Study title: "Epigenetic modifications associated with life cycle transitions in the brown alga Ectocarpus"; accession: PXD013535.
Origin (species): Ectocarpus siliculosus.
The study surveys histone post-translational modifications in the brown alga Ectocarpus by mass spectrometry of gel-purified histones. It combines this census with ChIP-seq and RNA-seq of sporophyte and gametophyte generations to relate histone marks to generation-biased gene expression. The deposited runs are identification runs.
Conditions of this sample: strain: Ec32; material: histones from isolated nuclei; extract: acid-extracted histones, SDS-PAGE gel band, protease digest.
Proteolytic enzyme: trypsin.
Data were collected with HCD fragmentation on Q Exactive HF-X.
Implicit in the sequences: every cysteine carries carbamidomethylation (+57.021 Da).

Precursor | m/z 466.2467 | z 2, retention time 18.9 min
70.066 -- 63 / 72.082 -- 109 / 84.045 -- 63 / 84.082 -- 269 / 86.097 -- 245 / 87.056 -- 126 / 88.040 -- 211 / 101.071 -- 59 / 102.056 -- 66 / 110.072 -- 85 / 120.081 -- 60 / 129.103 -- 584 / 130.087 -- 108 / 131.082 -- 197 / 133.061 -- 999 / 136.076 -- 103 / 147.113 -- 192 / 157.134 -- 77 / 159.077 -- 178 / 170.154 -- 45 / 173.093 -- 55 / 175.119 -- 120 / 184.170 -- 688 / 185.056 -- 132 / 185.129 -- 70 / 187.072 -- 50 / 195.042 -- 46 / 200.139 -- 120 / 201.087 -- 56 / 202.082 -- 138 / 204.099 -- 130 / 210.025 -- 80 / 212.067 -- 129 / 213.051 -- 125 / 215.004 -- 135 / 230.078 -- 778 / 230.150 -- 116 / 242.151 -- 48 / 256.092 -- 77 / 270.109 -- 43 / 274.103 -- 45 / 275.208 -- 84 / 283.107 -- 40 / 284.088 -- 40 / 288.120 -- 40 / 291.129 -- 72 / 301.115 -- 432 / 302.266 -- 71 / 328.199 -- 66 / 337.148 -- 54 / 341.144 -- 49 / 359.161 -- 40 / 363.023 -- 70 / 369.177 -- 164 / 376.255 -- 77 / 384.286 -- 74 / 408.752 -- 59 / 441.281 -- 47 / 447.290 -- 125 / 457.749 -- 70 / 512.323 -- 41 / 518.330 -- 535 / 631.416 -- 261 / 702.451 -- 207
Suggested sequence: AKQLAESAN
Confidence: confident
Modifications: none | Chemical formula: C38H66N12O15 | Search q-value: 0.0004 | Protein: ATP synthase subunit beta (Esi_0327_0021, D7FXG1) | Location: 500-508 | Residues the ladder does not order: A1-K2
Peak labels:
- immonium E-H2O, 84.05
- immonium K-NH3, 84.08
- immonium L/I, 86.10
- immonium N, 87.06
- immonium Q, 101.07
- immonium E, 102.06
- y1, 133.06
- y2-NH3, 187.07
- b2, 200.14
- y2, 204.10
- y3-NH3, 274.10
- y3, 291.13
- b3, 328.20
- b4, 441.28
- b5, 512.32